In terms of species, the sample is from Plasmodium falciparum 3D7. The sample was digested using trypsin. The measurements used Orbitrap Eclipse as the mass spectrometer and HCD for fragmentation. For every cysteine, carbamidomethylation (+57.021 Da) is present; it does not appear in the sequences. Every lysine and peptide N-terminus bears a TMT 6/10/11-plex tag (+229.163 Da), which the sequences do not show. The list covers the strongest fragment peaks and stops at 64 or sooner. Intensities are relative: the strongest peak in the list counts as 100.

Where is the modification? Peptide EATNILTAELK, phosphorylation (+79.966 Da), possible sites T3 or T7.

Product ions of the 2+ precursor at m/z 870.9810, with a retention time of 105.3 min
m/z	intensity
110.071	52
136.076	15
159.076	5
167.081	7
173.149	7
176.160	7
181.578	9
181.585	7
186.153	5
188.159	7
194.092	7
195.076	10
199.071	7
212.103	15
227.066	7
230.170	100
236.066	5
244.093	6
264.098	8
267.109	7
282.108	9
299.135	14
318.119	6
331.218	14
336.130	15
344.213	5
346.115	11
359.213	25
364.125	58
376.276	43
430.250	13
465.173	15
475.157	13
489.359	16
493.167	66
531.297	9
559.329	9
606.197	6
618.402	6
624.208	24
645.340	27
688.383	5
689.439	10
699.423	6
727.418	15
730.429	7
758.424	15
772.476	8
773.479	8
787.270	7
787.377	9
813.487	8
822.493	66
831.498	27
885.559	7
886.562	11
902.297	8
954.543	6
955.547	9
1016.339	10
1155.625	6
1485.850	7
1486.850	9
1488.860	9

It sits on T7: EATNILT[Phospho]AELK. b3+ at 531.297, b4+ at 645.340 and b5+ at 758.424: consistent with T7, not with T3.

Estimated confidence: near certain
Peaks accounted for: cleaved tag at 230.170 | a1+ at 331.218 | b1+ at 359.213 | y1+ at 376.276 | b2+ at 430.250 | y2+ at 489.359 | b3+ at 531.297 | y3+ at 618.402 | b4+ at 645.340 | y4+ at 689.439 | a5+ at 730.429 | b5+ at 758.424 | y5-H3PO4+ at 772.476 | y6-H3PO4+ at 885.559 | b7-H3PO4+ at 954.543